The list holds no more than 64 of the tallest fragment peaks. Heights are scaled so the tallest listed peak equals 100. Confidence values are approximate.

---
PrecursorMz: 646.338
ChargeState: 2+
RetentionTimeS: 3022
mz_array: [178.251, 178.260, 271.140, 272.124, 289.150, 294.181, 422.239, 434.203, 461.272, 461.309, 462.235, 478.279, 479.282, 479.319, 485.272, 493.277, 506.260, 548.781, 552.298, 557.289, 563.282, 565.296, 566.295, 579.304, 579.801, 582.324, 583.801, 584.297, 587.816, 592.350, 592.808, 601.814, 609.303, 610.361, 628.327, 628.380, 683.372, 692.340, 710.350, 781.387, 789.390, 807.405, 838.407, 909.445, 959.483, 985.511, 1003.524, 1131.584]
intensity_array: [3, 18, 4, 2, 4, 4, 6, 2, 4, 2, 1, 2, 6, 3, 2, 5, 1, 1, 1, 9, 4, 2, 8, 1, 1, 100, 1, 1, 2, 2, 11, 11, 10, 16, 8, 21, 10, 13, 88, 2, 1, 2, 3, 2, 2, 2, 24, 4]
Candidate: FGKEFTPPVQAA
ID confidence: 0.99
PTMs: none
Theoretical neutral mass: 1290.6608 Da
Cleavages seen: 8 of 11
From protein: Hemoglobin subunit beta (HBB, P68871)
Residues: 119-130
Protein's organism: Homo sapiens
Neutral mass: 1290.661 Da
Peak assignments:
289.150  y3+
485.272  y5+
582.324  y6+
683.372  y7+
959.483  y9+
462.235  b4+
609.303  b5+
710.350  b6+
807.405  b7+
1003.524  b9+
1131.584  b10+
566.295  b10++
601.814  b11++
271.140  y3-H2O+
272.124  y3-NH3+
565.296  y6-NH3+
692.340  b6-H2O+
789.390  b7-H2O+
985.511  b9-H2O+
557.289  b10-H2O++
592.808  b11-H2O++
294.181  int PPV
422.239  int PPVQ
493.277  int PPVQA
506.260  int KEFT

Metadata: Source organism: Homo sapiens. Enzyme: none (no digestion step). MS2 spectra: CID, acquired on Orbitrap Fusion Lumos.